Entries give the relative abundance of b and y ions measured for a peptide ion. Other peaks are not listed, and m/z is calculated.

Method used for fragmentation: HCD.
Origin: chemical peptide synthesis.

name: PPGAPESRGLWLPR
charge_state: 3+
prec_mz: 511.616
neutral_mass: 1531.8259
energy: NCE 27
#Peak m/z	height	Ion
718.394	100	y13++
669.867	38	y12++
492.791	30	y8++
605.838	20	y10++
549.267	9	b6
641.357	6	y11++
323.171	4	b4
631.338	3	b12++
175.119	2	y1
195.113	2	b2
571.335	2	y4
741.441	2	y6
272.172	2	y2
396.704	1	b8++
574.796	1	b11++
385.256	1	y3
481.756	1	b10++
557.312	1	y9++
252.134	1	b3
679.864	1	b13++

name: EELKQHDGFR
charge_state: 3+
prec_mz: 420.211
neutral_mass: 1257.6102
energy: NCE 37
#Peak m/z	height	Ion
379.209	100	y3
494.236	52	y4
631.295	39	y5
175.119	30	y1
759.353	22	y6
316.151	18	y5++
444.228	12	y7++
322.187	6	y2
259.092	5	b2
887.448	3	y7
500.770	2	y8++
565.291	1	y9++

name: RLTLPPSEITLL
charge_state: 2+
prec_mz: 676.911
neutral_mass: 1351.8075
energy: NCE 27
#Peak m/z	height	Ion
554.822	100	b10++
484.324	87	b4
894.504	70	b8
1108.636	55	b10
1007.588	44	b9
245.186	37	y2
869.498	29	y8
504.298	29	b9++
447.756	19	b8++
765.462	13	b7
611.364	12	b11++
346.234	9	y3
581.377	7	b5
588.360	5	y5
1221.720	5	b11
371.240	4	b3
339.719	3	b6++
132.102	3	y1
772.445	2	y7
459.318	2	y4
383.235	1	b7++
270.192	1	b2
982.582	1	y9

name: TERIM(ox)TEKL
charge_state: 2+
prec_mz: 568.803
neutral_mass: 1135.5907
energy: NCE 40
#Peak m/z	height	Ion
877.408	100	b7
260.197	86	y2
387.199	74	b3
647.318	57	b5
748.366	38	b6
500.283	35	b4
231.098	30	b2
324.163	19	b5++
132.102	16	y1

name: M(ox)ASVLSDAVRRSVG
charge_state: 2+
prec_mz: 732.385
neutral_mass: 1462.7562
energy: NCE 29
#Peak m/z	height	Ion
372.727	100	y7++
744.448	50	y7
219.080	30	b2
601.819	23	b11++
694.869	20	b13++
658.868	16	y13++
720.323	15	b7
645.335	15	b12++
946.506	10	y9
418.241	10	y4
1202.631	10	b11
430.241	9	y8++
306.112	8	b3
405.180	8	b4
579.833	7	y11++
473.757	7	y9++
623.349	7	y12++
1059.591	5	y10
859.474	5	y8

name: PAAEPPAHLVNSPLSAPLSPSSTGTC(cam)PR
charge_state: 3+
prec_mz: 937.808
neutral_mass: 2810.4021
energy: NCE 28
#Peak m/z	height	Ion
1259.605	100	y12
962.436	80	y9
630.306	55	y12++
369.177	40	b4
1049.468	36	y10
592.807	20	b12++
1552.812	20	b16
697.875	19	b14++
741.391	18	b15++
1184.606	18	b12
776.910	17	b16++
240.134	16	b3
169.097	16	b2
481.722	15	y9++
1222.124	15	y24++
525.238	13	y10++
1162.552	11	y11
1417.674	11	y14
641.333	10	b13++
665.825	10	y13++
1330.642	9	y13
983.531	9	b10
1394.743	7	b14
865.383	7	y8
825.436	6	b17++
590.271	6	y5
691.319	6	y6
1097.574	6	b11
814.409	5	y16++
881.978	5	b18++
925.494	5	b19++
386.193	5	b8++
778.351	5	y7
771.378	5	b8
442.735	4	b9++
884.462	4	b9
466.230	4	b5
1481.775	4	b15
272.172	4	y2
492.269	3	b10++
549.291	3	b11++
634.320	3	b7
1627.811	3	y16
533.250	2	y4
1530.758	2	y15
432.202	2	y3
175.119	2	y1

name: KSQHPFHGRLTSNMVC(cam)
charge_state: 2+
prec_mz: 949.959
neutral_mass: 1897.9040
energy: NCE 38
#Peak m/z	height	Ion
1418.667	100	y12
481.252	41	b4
179.048	33	y1
745.884	19	b13++
1037.487	19	y9
1174.546	17	y10
1321.614	11	y11
278.117	11	y2
344.193	7	b3
1555.726	7	y13
811.404	7	b14++
862.432	7	b7
538.281	5	b9++
980.465	4	y8
725.373	4	b6

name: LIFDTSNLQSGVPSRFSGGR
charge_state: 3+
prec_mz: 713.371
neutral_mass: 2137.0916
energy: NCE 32
#Peak m/z	height	Ion
956.469	100	y18++
825.421	49	y16++
882.935	48	y17++
227.175	33	b2
774.898	26	y15++
617.818	21	y12++
731.381	17	y14++
674.360	12	y13++
432.228	11	y8++
553.789	10	y11++
1013.011	8	y19++
175.119	6	y1
510.273	5	y10++
766.395	3	y7
376.194	3	y4
481.762	2	y9++
374.244	2	b3
863.448	2	y8
925.476	2	b17++
590.318	2	b5
791.393	1	b7

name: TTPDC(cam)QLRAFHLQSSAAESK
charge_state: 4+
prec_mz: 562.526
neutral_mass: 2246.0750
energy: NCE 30
#Peak m/z	height	Ion
682.334	100	y18+++
203.103	18	b2
234.145	17	y2
679.326	9	y7
147.113	8	y1
649.983	7	y17+++
807.384	6	y8
611.641	6	y16+++
907.436	5	b16++
920.468	4	y9
716.371	4	y13++
529.267	3	y10++
592.294	3	y6
434.225	3	y4
460.738	2	y9++
716.016	2	y19+++
974.471	2	y17++
505.262	1	y5